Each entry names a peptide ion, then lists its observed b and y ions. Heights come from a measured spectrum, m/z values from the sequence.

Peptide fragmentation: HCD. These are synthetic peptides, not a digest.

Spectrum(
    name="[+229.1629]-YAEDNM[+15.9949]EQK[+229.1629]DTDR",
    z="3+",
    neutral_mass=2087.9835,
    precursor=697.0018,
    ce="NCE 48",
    peak_mz=[175.119, 290.146, 391.194, 393.234, 432.243, 464.271, 496.272, 506.221, 560.793, 593.313, 708.340, 822.383],
    rel_int=[10000, 1200, 5601, 3301, 200, 2100, 300, 600, 200, 1400, 3101, 1000],
    label=["y1+", "y2+", "y3+", "b1+", "y5++", "b2+", "y6++", "y4+", "y7++", "b3+", "b4+", "b5+"]
)

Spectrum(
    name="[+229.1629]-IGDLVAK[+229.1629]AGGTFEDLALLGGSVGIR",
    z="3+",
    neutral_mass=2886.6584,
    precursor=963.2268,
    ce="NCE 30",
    peak_mz=[175.119, 288.203, 343.254, 345.224, 400.276, 444.293, 515.303, 531.325, 578.379, 588.346, 613.897, 628.387, 642.408, 645.368, 670.919, 721.443, 727.455, 758.452, 794.977, 798.492, 859.498, 871.536, 917.012, 942.573, 973.554, 1009.072, 1045.594, 1055.657, 1065.614, 1081.113, 1122.156, 1130.647, 1150.667, 1170.684, 1179.178, 1187.189, 1222.694, 1244.702, 1272.228, 1273.213, 1299.727, 1300.739, 1357.281, 1446.795, 1547.843, 1604.864, 1661.886, 1732.923],
    rel_int=[1300, 200, 1700, 400, 400, 300, 5801, 100, 2600, 700, 2500, 800, 1400, 3101, 1000, 1600, 1300, 2000, 1300, 600, 2400, 1600, 10000, 2000, 2700, 4800, 1000, 4600, 3799, 1700, 3101, 1000, 1000, 1500, 500, 7900, 600, 500, 500, 3401, 900, 900, 1100, 700, 200, 500, 800, 600],
    label=["y1+", "y2+", "b1+", "y3+", "b2+", "y4+", "b3+", "y5+", "b7++", "y6+", "b8++", "b4+", "b9++", "y7+", "b10++", "b11++", "b5+", "y8+", "b12++", "b6+", "b13++", "y9+", "b14++", "y10+", "b15++", "b16++", "y19++", "y11+", "b17++", "y20++", "b18++", "y21++", "b19++", "y12+", "b20++", "y22++", "b21++", "y23++", "b22++", "y24++", "y13+", "b23++", "b24++", "y14+", "y15+", "y16+", "y17+", "y18+"]
)

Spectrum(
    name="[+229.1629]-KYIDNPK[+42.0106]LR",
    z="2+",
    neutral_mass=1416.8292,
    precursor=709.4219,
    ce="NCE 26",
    peak_mz=[175.119, 521.328, 555.361, 565.824, 622.366, 634.413, 669.404, 749.440, 863.482, 897.515, 1243.725],
    rel_int=[1500, 400, 800, 800, 500, 200, 10000, 8999, 1500, 400, 1000],
    label=["y1+", "b2+", "y4+", "b7++", "b8++", "b3+", "y5+", "b4+", "b5+", "y7+", "b8+"]
)

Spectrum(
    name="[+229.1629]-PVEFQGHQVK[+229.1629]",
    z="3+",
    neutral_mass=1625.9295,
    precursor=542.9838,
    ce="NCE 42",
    peak_mz=[327.223, 370.734, 376.276, 399.245, 426.291, 475.344, 512.774, 555.334, 576.804, 603.403, 702.402, 740.462, 797.483, 830.461, 887.482, 925.542, 1024.541, 1072.610],
    rel_int=[200, 1000, 9702, 200, 3799, 8501, 900, 10000, 600, 5298, 3401, 600, 1000, 3000, 3799, 100, 200, 100],
    label=["b1+", "y4++", "y1+", "y5++", "b2+", "y2+", "b7++", "b3+", "b8++", "y3+", "b4+", "y4+", "y5+", "b5+", "b6+", "y6+", "b7+", "y7+"]
)

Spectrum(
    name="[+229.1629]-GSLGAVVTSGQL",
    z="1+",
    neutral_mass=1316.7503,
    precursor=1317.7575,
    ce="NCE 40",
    peak_mz=[287.192, 374.224, 487.308, 544.329, 615.366, 714.435, 813.503, 914.551],
    rel_int=[1600, 4099, 2500, 9102, 10000, 3201, 700, 200],
    label=["b1+", "b2+", "b3+", "b4+", "b5+", "b6+", "b7+", "b8+"]
)

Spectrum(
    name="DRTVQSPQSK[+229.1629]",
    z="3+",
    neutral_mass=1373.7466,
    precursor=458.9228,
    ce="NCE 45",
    peak_mz=[272.135, 373.183, 376.276, 463.308, 472.251, 591.366, 600.310, 687.342, 688.419],
    rel_int=[2200, 3799, 6802, 10000, 4900, 3401, 2900, 1600, 700],
    label=["b2+", "b3+", "y1+", "y2+", "b4+", "y3+", "b5+", "b6+", "y4+"]
)

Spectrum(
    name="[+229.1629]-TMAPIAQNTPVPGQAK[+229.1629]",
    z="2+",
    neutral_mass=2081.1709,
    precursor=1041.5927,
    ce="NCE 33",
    peak_mz=[331.218, 376.276, 447.313, 462.258, 533.295, 575.371, 630.348, 632.393, 729.446, 743.432, 775.449, 814.469, 828.514, 925.567, 942.528, 1026.615, 1056.571, 1140.657, 1157.619, 1268.716, 1339.753, 1353.740, 1549.890],
    rel_int=[1700, 2300, 1500, 3000, 5498, 500, 500, 300, 10000, 1500, 100, 1000, 200, 2600, 600, 500, 500, 500, 700, 200, 200, 400, 200],
    label=["b1+", "y1+", "y2+", "b2+", "b3+", "y3+", "b4+", "y4+", "y5+", "b5+", "y13++", "b6+", "y6+", "y7+", "b7+", "y8+", "b8+", "y9+", "b9+", "y10+", "y11+", "b11+", "y13+"]
)

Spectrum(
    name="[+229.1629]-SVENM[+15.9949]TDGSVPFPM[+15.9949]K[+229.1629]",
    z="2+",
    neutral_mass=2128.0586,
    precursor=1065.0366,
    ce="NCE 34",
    peak_mz=[317.202, 376.276, 416.271, 523.311, 545.313, 620.364, 659.356, 767.432, 806.392, 864.485, 907.439, 963.553, 1022.466, 1079.488, 1107.607, 1166.520, 1222.634, 1265.588, 1323.682, 1509.709],
    rel_int=[2979, 5532, 3191, 425, 4893, 9150, 2766, 638, 851, 10000, 425, 851, 2554, 638, 1915, 2128, 851, 2340, 425, 638],
    label=["b1+", "y1+", "b2+", "y2+", "b3+", "y3+", "b4+", "y4+", "b5+", "y5+", "b6+", "y6+", "b7+", "b8+", "y8+", "b9+", "y9+", "b10+", "y10+", "b12+"]
)

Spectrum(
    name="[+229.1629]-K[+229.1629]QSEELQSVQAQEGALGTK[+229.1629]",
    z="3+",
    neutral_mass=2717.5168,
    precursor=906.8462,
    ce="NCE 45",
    peak_mz=[294.218, 358.247, 376.276, 401.763, 466.284, 477.323, 516.798, 530.806, 534.345, 587.348, 587.428, 647.429, 651.377, 694.893, 715.487, 718.466, 744.427, 773.425, 775.488, 802.519, 808.456, 904.530, 931.561, 1032.589, 1060.604, 1103.626, 1173.688, 1231.684, 1301.747, 1388.779],
    rel_int=[400, 600, 2800, 800, 3899, 1500, 5400, 10000, 4099, 3201, 1400, 1700, 3799, 1300, 800, 400, 200, 200, 1200, 400, 100, 600, 1100, 1300, 2000, 200, 700, 100, 400, 200],
    label=["b1++", "b2++", "y1+", "b3++", "b4++", "y2+", "y8++", "b5++", "y3+", "b6++", "b1+", "y4+", "b7++", "b8++", "b2+", "y5+", "b9++", "y13++", "y6+", "b3+", "b10++", "y7+", "b4+", "y8+", "b5+", "y9+", "b6+", "y10+", "b7+", "b8+"]
)

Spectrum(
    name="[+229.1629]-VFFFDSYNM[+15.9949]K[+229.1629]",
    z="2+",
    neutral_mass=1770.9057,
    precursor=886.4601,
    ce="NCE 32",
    peak_mz=[329.239, 376.276, 476.307, 523.311, 623.375, 770.444, 800.417, 885.471, 972.503, 1002.476, 1135.566, 1149.545, 1249.609, 1296.613, 1443.682],
    rel_int=[10000, 4500, 6699, 900, 5000, 2200, 400, 9102, 1400, 1000, 1200, 1300, 1500, 1300, 1600],
    label=["b1+", "y1+", "b2+", "y2+", "b3+", "b4+", "y4+", "b5+", "b6+", "y6+", "b7+", "y7+", "b8+", "y8+", "y9+"]
)

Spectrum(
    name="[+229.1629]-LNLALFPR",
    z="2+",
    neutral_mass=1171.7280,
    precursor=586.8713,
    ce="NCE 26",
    peak_mz=[175.119, 272.172, 343.254, 419.240, 457.297, 532.324, 570.381, 603.361, 641.418, 716.445, 754.502, 830.488, 901.571, 998.624],
    rel_int=[1801, 2700, 3899, 1200, 1300, 900, 1801, 1500, 3301, 1000, 7598, 5200, 10000, 500],
    label=["y1+", "y2+", "b1+", "y3+", "b2+", "y4+", "b3+", "y5+", "b4+", "y6+", "b5+", "y7+", "b6+", "b7+"]
)